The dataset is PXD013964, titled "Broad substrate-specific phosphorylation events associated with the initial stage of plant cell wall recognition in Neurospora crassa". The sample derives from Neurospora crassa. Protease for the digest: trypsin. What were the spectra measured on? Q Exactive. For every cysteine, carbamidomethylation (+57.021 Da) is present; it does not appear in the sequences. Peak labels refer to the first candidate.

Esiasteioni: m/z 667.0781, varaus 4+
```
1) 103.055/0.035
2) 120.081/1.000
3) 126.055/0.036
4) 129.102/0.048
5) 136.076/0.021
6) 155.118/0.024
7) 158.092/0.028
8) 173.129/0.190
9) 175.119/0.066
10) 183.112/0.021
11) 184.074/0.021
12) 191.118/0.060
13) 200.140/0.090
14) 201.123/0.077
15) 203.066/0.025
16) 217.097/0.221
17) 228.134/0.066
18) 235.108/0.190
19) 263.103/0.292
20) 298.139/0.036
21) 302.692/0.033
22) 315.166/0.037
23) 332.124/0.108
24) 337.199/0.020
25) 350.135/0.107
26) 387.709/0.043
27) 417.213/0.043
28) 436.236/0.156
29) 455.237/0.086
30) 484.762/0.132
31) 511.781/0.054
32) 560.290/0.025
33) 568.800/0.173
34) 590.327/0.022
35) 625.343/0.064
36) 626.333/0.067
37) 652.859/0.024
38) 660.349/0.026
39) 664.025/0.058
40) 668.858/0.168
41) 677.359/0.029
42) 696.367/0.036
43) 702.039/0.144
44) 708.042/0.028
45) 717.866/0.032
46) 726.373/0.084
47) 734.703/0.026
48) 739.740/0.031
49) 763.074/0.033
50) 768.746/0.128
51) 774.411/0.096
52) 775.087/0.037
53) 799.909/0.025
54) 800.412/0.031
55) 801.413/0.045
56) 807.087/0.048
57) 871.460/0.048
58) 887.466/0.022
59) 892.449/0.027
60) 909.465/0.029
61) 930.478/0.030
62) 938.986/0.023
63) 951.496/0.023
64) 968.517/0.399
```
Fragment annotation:
136.08 imm. Y
158.09 y1-NH3
175.12 y1
200.14 b2
387.71 b7²⁺
560.29 y9-NH3²⁺
568.80 y9²⁺
774.41 b7
Putative IDs:
#1 KAMCLGLNRDPDASM(ox)PIYQAELR | 60%